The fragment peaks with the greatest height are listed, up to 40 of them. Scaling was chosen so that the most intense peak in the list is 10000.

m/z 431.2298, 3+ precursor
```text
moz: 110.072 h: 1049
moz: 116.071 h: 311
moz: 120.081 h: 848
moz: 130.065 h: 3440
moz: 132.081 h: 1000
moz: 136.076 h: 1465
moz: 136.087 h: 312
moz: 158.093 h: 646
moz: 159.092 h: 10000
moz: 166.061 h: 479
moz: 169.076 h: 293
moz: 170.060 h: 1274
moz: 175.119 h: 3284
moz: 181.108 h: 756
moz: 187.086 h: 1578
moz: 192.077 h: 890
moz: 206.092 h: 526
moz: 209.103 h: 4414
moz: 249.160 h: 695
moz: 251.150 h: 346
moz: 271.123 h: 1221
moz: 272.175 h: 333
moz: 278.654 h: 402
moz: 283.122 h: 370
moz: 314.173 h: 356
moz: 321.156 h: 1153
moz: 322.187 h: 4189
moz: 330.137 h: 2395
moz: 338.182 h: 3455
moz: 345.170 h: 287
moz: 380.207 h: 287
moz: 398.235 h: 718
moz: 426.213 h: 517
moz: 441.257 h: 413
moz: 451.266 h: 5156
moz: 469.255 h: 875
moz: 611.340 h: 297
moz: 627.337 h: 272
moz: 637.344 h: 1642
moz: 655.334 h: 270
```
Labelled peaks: 175.119 y1 +R; 338.182 y2 +Y; 451.266 y3 +L; 637.344 y4 +W; 209.103 b2 +AH; 322.187 b3 +L; 469.255 b4 +F; 655.334 b5 +W; 158.093 y1-NH3; 321.156 y2-NH3; 181.108 a2; 441.257 a4; 627.337 a5; 251.150 internal HL; 110.072 imm. H; 120.081 imm. F; 136.076 imm. Y; 159.092 imm. W
Leading candidate: AHLFWWLYR (high)
Mods: none | Precursor mass error: +1.1 ppm | Share of listed intensity explained: 69% | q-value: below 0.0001

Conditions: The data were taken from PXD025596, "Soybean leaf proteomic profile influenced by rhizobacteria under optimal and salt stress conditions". The sample comes from Glycine max. The sample: material: leaf; setting: growth chamber, vermiculite; time: 28 days after planting. Protease: trypsin. Data were collected on Q Exactive HF.